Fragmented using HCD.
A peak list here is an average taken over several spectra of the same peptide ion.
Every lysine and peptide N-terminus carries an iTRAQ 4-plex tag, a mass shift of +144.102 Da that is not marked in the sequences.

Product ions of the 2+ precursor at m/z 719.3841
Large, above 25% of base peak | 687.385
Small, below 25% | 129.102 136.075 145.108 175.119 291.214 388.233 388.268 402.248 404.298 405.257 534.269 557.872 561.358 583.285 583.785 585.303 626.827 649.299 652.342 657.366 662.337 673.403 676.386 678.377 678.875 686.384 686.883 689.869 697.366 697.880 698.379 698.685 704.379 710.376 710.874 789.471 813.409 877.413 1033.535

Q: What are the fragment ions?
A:
687.385: p-CH4SO^2+
561.358: y3
291.214: y1
710.874: p-NH3^2+
789.471: y5
710.376: p-H2O^2+
649.299: b4
585.303: b4-CH4SO
877.413: b6
145.108: whole tag
698.379: b5-CH4SO
813.409: b6-CH4SO
388.233: y2-NH3
676.386: y4
534.269: b3
405.257: y2

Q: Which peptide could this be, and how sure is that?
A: LM(+15.99)EDLDRNK (0.99)

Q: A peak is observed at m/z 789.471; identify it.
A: m/z: 789.471 | Ion: y5 | Description: the last 5 residues (LDRNK), charge 1+